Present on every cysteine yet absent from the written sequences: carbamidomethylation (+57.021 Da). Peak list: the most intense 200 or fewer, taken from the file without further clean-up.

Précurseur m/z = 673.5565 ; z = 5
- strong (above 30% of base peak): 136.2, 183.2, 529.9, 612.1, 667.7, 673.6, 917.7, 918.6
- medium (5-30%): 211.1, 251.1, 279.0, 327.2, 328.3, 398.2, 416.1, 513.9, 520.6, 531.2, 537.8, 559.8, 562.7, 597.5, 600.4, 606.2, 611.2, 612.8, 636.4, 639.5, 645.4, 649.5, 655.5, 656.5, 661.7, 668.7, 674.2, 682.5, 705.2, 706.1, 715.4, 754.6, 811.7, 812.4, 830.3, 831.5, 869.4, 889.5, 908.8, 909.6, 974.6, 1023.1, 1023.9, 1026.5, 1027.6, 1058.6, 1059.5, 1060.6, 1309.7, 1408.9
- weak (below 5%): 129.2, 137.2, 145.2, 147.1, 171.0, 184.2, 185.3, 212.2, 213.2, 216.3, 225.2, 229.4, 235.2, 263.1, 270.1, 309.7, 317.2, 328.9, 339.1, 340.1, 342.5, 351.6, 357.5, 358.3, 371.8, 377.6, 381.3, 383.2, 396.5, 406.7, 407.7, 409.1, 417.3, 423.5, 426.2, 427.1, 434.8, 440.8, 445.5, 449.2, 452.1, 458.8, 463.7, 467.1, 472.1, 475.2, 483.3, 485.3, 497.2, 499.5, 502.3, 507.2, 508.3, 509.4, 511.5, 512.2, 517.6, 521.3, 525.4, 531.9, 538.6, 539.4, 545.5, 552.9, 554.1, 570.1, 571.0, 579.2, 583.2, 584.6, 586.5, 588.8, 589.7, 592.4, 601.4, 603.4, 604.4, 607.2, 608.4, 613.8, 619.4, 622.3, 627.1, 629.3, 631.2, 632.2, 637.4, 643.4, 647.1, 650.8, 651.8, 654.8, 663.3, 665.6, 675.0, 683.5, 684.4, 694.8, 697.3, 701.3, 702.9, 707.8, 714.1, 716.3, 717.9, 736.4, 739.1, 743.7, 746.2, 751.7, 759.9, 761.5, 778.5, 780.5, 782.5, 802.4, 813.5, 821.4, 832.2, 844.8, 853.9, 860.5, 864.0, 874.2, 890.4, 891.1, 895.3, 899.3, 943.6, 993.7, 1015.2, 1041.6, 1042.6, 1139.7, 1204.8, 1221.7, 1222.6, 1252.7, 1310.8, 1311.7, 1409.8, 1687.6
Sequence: N(deam)GDKLATELDYVPLPDNVVGLIHEEWKGIK [0.95]
Modified residues: deamidation on N1
Formula: C153H239N37O48
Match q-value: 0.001
Residues the ladder does not order: N1-K4, L5-A6, V12-L14, N17-V18, G20-L21, E24-K27, G28-I29
Assignments: 917.7 -> y16^2, 612.1 -> y16^3, 136.2 -> Y immonium, 529.9 -> b10^2, 705.2 -> y12^2, 655.5 -> y11^2, 1058.6 -> b10, 869.4 -> y15^2, 513.9 -> y8^2, 811.7 -> y14^2, 908.8 -> y16-H2O^2, 830.3 -> b8, 606.2 -> y16-H2O^3, 600.4 -> b6, 1059.5 -> b10 M+1, 1309.7 -> y11, 416.1 -> b4, 831.5 -> b8 M+1, 1408.9 -> y12, 889.5 -> y7, 1221.7 -> b11, 1310.8 -> y11 M+1, 701.3 -> b7, 317.2 -> y3, 943.6 -> b9, 1409.8 -> y12 M+1, 1222.6 -> b11 M+1, 1139.7 -> y9, 417.3 -> b4 M+1, 147.1 -> y1

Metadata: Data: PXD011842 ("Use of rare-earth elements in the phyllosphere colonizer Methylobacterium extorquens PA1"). Species: Methylorubrum extorquens PA1. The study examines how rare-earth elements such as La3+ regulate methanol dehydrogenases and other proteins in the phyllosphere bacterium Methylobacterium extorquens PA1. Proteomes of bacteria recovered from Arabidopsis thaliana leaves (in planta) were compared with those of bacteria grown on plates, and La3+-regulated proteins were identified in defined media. Recorded for this sample: strain: PA1; material: bacterial cells; setting: in planta (Arabidopsis thaliana phyllosphere). Digestion enzyme: trypsin. Instrument and fragmentation method: Orbitrap Fusion, HCD. Fragment m/z values are accurate only to about 0.5.